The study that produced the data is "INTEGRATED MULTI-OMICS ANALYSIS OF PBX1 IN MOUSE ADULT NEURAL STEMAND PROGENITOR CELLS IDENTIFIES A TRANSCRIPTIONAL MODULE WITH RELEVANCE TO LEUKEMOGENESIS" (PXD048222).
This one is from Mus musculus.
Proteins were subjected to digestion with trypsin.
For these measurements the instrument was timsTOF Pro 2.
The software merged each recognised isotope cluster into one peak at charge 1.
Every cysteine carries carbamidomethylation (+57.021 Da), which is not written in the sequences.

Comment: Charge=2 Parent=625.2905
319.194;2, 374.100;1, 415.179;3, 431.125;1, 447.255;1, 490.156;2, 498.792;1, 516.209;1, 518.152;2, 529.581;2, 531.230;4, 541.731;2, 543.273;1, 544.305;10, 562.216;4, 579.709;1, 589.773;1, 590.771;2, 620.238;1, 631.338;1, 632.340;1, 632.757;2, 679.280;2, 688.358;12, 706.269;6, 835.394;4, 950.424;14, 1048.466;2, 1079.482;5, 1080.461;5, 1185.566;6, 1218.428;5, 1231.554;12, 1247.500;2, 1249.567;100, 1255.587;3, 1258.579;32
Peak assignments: 319.194 y3 +TAK; 447.255 y4 +Q; 544.305 y5 +P; 631.338 y6 +S; 688.358 y7 +G; 835.394 y8 +M[Oxidation]; 950.424 y9 +D; 589.773 y11²⁺ +VE; 415.179 b4; 562.216 b5 +M[Oxidation]; 706.269 b7 +GS; 531.230 y10-H2O²⁺; 1249.567 parent
Top hit: AVEDM[Oxidation]GSPQTAK (confident)
Chemical formula: C50H84N14O21S
Precursor mass error: +0.7 ppm
Share of listed intensity explained: 64%
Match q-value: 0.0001
Source protein: Clustered mitochondria protein homolog (Cluh, Q5SW19)
Residues: 1294-1305
Taxon: Mus musculus